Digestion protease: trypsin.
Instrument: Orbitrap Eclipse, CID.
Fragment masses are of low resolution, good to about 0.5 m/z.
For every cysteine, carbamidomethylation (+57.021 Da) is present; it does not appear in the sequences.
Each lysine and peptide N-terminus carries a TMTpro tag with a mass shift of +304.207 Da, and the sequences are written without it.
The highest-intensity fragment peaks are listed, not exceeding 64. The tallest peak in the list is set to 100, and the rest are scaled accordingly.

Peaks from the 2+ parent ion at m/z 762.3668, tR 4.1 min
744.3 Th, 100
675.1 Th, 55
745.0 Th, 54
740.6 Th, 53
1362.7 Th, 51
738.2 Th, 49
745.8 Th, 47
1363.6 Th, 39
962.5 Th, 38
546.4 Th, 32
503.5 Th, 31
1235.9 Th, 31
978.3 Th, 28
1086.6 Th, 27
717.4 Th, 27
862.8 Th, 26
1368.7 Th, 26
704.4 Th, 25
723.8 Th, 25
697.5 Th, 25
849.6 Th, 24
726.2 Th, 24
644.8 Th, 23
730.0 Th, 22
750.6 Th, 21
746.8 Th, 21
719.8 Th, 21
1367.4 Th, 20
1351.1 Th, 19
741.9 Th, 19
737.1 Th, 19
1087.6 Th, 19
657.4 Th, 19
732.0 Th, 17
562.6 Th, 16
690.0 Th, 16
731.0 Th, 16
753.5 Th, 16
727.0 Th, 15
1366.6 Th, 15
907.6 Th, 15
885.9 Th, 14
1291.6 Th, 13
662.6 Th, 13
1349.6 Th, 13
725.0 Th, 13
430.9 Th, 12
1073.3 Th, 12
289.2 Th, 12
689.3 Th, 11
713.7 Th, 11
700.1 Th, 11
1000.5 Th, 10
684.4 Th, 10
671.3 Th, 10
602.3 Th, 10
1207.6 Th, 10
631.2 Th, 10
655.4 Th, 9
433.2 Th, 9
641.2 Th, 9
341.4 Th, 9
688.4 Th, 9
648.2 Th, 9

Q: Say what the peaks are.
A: 289.2 is y3 | 433.2 is b1 | 546.4 is y5 | 562.6 is b2 | 602.3 is b3-NH3 | 657.4 is y6-H2O | 675.1 is y6 | 753.5 is prec-H2O++ | 849.6 is b5 | 962.5 is y9 | 1349.6 is b10

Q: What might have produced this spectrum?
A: QEGTEEQEGGR [0.98]

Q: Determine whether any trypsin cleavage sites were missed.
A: There are none.

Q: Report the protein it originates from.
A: Tyrosine-protein phosphatase non-receptor type 21 (Ptpn21, Q62136), residues 684 to 694.